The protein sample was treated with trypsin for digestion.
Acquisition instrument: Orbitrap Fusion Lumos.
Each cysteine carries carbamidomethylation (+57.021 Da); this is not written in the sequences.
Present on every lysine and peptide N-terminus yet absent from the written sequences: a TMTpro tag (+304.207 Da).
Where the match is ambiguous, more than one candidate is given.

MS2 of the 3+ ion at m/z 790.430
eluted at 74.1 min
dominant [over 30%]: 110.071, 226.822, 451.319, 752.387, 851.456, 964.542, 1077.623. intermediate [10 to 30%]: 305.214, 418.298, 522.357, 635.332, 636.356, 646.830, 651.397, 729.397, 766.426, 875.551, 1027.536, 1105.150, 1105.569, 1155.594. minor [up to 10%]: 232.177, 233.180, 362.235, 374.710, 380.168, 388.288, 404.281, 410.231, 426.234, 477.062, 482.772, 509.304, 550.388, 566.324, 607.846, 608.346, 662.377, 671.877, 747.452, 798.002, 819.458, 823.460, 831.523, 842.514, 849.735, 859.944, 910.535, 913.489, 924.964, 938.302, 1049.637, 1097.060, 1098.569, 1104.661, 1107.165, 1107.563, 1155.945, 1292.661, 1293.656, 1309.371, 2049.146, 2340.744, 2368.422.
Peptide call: GFGGEVLLHGANFDEAK
Estimated probability: 99%
Competing matches: none close
Molecular formula: C95[13C]14H167N23[15N]4O31
Monoisotopic mass: 2368.2672 Da
Explained intensity: 59%
Neutral mass: 2368.268 Da
Order not shown by the fragments: G4-E5
Marked peaks:
* 110.071 = imm H
* 305.214 = intact tag
* 362.235 = b1
* 374.710 = y4-H2O^2+
* 380.168 = internal-HGAN
* 451.319 = y1
* 509.304 = b2
* 522.357 = y2
* 566.324 = b3
* 607.846 = b9^2+
* 608.346 = b9^2+ 13C
* 636.356 = b10^2+
* 646.830 = y9^2+
* 651.397 = y3
* 671.877 = b11^2+
* 752.387 = b5
* 766.426 = y4
* 823.460 = a6
* 851.456 = b6
* 859.944 = b14^2+
* 913.489 = y5
* 964.542 = b7
* 1027.536 = y6
* 1049.637 = a8
* 1077.623 = b8
* 1098.569 = y7
* 1155.594 = y8
* 1292.661 = y9
* 1293.656 = y9 13C